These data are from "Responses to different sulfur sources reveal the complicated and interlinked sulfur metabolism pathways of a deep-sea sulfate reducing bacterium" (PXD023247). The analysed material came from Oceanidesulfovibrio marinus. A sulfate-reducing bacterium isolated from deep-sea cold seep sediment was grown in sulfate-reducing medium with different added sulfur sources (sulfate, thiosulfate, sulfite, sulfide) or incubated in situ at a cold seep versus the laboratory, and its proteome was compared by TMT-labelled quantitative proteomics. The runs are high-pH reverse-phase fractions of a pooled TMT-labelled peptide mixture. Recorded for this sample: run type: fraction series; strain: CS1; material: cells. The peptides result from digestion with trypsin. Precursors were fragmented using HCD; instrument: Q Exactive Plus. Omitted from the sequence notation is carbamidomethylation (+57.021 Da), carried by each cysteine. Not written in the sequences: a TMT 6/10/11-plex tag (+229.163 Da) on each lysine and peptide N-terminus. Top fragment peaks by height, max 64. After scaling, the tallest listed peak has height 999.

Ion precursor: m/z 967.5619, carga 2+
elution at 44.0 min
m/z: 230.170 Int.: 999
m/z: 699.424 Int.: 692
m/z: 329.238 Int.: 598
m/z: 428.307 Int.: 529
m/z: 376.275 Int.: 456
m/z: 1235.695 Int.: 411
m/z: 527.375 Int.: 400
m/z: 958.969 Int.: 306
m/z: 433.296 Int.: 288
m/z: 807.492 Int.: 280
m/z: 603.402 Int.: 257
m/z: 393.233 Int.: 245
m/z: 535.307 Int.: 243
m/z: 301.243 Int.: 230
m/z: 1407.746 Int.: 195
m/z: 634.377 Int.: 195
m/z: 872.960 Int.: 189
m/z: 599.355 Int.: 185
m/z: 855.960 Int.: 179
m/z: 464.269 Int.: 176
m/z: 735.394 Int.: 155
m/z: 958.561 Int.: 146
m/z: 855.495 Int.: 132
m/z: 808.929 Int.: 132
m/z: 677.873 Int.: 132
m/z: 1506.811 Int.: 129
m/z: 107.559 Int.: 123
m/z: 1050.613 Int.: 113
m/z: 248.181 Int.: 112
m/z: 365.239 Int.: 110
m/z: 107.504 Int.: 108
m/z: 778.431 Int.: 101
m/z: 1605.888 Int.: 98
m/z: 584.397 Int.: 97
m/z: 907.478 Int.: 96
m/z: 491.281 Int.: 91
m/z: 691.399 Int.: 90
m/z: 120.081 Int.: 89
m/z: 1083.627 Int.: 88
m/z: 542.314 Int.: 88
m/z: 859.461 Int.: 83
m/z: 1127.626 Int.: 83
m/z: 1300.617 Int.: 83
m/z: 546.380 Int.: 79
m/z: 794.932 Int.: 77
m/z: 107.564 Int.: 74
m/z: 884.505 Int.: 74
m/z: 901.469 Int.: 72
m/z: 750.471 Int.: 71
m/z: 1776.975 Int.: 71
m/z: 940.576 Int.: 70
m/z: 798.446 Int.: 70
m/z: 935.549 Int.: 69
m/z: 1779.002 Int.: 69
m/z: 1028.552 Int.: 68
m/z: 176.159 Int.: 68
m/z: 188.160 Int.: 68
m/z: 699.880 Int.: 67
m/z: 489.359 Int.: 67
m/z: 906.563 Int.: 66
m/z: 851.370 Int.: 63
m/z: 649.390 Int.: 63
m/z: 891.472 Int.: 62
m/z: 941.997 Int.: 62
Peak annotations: 230.17 intact tag, 699.42 b_5, 329.24 b_1, 428.31 b_2, 376.28 y_1, 1235.70 y_11, 527.38 b_3, 433.30 y_2, 807.49 y_6, 603.40 y_4, 301.24 a_1, 1407.75 y_13, 958.56 p-H2O²⁺, 1506.81 y_14, 1050.61 y_9, 1605.89 y_15, 584.40 b_4, 120.08 imm. F, 1127.63 b_10, 546.38 y_3, 794.93 y_15-NH3²⁺, 884.51 b_7, 750.47 y_5, 1028.55 b_9, 906.56 y_7
Proposed sequence: VVVGDGQGSVGFGLGK (confidence 99%)
Elemental formula: C81[13C]8H146N20[15N]2O25 | Precursor error: +2.8 ppm | Intensity explained: 59% | Protein: Small ribosomal subunit protein uS5 (rpsE, A0A6P1ZFA3)